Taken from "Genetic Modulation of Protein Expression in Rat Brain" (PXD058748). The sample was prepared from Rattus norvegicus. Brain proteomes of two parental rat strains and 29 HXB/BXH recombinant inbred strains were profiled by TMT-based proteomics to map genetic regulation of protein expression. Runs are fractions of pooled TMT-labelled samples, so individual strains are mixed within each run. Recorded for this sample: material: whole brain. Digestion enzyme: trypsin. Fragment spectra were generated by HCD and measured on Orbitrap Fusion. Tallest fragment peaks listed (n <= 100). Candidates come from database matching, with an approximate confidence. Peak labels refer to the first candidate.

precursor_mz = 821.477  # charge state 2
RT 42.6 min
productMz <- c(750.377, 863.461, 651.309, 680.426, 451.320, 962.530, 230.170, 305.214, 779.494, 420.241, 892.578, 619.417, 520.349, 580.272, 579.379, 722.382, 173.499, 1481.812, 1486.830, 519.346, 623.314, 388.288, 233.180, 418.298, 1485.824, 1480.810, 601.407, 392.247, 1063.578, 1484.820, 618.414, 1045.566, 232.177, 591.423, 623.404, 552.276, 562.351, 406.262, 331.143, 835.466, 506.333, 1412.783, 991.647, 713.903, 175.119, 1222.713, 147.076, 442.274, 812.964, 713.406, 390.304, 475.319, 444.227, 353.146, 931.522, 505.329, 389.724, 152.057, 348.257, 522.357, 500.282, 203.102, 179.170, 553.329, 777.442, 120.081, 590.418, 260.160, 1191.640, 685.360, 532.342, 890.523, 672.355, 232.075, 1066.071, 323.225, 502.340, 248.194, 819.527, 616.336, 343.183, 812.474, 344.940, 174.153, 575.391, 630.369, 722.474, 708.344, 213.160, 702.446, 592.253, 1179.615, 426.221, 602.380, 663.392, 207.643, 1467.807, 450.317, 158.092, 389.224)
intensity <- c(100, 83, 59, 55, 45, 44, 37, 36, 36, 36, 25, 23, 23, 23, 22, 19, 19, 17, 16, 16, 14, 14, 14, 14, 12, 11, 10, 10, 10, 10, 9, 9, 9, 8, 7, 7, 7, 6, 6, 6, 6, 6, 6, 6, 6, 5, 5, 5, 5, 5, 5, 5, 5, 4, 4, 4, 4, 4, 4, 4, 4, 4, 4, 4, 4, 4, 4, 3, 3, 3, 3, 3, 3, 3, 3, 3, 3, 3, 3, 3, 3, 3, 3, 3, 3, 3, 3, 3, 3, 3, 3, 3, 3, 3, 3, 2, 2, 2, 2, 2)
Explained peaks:
  451.320 y1 +K[TMTpro]
  579.379 y2 +Q
  680.426 y3 +T
  779.494 y4 +V
  892.578 y5 +I
  991.647 y6 +V
  1222.713 y8 +C[Carbamidomethyl]A
  420.241 b1 +[TMTpro]-D
  580.272 b2 +C[Carbamidomethyl]
  651.309 b3 +A
  750.377 b4 +V
  863.461 b5 +I
  962.530 b6 +V
  1063.578 b7 +T
  1191.640 b8 +Q
  562.351 y2-17
  1045.566 b7-18
  392.247 a1
  552.276 a2
  623.314 a3
  722.382 a4
  835.466 a5
  812.474 prec-18^2
  812.964 prec-17^2
  213.160 internal VI
  232.075 internal C[Carbamidomethyl]A
  331.143 internal C[Carbamidomethyl]AV
  444.227 internal C[Carbamidomethyl]AVI
  305.214 tag ion
Likeliest peptide: [TMTpro]-DC[Carbamidomethyl]AVIVTQK[TMTpro]
Confidence in the match: very strong, 99%
Modified residues: a TMTpro tag on the N-terminus, carbamidomethylation on C2 and a TMTpro tag on K9 | Molecular formula: C59[13C]14H126N14[15N]4O21S | Calculated monoisotopic mass: 1640.9417 Da | Intensity explained: 60% | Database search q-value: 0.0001 | Protein: Proteasome subunit alpha type-6 (Psma6, P60901) | Protein positions: 46-54 | Stretches of unproven order: none